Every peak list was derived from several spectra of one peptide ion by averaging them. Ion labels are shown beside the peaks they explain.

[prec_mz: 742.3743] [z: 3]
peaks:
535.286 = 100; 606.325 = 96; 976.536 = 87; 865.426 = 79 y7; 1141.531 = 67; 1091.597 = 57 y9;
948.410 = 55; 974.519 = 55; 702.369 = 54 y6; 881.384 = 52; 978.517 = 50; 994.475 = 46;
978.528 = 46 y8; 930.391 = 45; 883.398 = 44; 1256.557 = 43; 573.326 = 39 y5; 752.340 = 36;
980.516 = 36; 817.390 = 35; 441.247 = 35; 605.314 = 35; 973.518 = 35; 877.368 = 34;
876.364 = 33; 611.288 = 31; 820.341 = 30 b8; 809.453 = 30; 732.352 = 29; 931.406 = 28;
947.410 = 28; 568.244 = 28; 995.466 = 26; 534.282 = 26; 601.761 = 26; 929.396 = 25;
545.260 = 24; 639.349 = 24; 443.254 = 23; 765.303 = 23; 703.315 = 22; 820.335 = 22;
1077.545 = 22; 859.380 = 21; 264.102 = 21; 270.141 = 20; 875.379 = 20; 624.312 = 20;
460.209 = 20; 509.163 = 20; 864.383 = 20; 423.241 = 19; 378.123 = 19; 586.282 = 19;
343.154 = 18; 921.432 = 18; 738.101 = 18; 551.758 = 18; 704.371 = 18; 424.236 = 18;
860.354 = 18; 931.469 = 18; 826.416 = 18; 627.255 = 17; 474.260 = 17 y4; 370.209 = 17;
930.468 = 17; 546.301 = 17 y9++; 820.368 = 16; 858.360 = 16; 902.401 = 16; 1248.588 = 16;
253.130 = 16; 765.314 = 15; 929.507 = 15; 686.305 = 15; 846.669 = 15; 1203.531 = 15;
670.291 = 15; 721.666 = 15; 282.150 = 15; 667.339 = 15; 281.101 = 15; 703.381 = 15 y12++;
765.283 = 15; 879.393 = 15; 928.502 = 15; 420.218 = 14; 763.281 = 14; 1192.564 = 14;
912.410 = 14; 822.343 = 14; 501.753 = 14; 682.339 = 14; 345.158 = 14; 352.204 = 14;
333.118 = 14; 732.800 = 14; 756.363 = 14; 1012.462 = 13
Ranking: {"DGVSEGQFSQVLLYEVDAIR": "90%"}
Mods: none; Chemical formula: C98H153N25O34; Share of listed intensity explained: 13%; Stretches of unproven order: D1-F8, S9-V11, D17-R20

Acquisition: Sample species: Zea mays. Fragmented using CID.